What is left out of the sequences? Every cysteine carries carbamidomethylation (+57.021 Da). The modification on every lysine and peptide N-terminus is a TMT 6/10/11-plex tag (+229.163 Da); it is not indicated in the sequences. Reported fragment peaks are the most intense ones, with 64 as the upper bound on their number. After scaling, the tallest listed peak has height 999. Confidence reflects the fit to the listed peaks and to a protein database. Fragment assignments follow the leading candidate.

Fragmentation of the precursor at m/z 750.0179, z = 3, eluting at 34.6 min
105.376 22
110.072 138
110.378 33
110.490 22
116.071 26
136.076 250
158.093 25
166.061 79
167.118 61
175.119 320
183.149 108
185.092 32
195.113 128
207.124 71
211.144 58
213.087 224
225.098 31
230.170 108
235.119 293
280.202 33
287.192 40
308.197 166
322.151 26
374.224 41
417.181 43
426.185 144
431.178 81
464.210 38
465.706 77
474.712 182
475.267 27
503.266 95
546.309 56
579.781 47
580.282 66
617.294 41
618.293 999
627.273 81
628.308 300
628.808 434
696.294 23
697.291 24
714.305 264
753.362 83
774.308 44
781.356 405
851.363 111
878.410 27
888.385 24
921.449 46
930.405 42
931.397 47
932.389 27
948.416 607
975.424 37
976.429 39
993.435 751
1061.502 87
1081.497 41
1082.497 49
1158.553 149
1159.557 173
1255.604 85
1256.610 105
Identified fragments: [(175.119, "y1"), (464.210, "y4"), (627.273, "y5"), (714.305, "y6"), (851.363, "y7"), (426.185, "y7 2+"), (948.416, "y8"), (474.712, "y8 2+"), (1061.502, "y9"), (1158.553, "y10"), (579.781, "y10 2+"), (1255.604, "y11"), (628.308, "y11 2+"), (287.192, "b1"), (374.224, "b2"), (503.266, "b3"), (618.293, "b4"), (781.356, "b5"), (878.410, "b6"), (993.435, "b7"), (158.093, "y1-NH3"), (696.294, "y6-H2O"), (417.181, "y7-H2O 2+"), (930.405, "y8-H2O"), (931.397, "y8-NH3"), (465.706, "y8-H2O 2+"), (975.424, "b7-H2O"), (475.267, "a3"), (753.362, "a5"), (167.118, "int. PP-CO"), (183.149, "int. PL-CO"), (185.092, "int. PD-CO"), (195.113, "int. PP"), (207.124, "int. PH-CO"), (211.144, "int. PL"), (213.087, "int. PD"), (225.098, "int. HS"), (235.119, "int. PH"), (308.197, "int. PPL"), (322.151, "int. PHS"), (110.072, "imm. H"), (136.076, "imm. Y"), (230.170, "intact tag"), (580.282, "y10 2+ iso1"), (628.808, "y11 2+ iso1"), (976.429, "b7-H2O iso1"), (1159.557, "y10 iso1"), (1256.610, "y11 iso1")]
Best hit: GSEDYPDPPLPHSYSSDR - firm, 99%
Modifications: only the fixed ones; Mass error: +1.6 ppm; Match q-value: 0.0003; Organism: Rattus norvegicus

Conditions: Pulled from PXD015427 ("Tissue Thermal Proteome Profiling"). The sample analysed here came from Rattus norvegicus. Digestion: trypsin. Note that the data were acquired on Q Exactive with HCD fragmentation.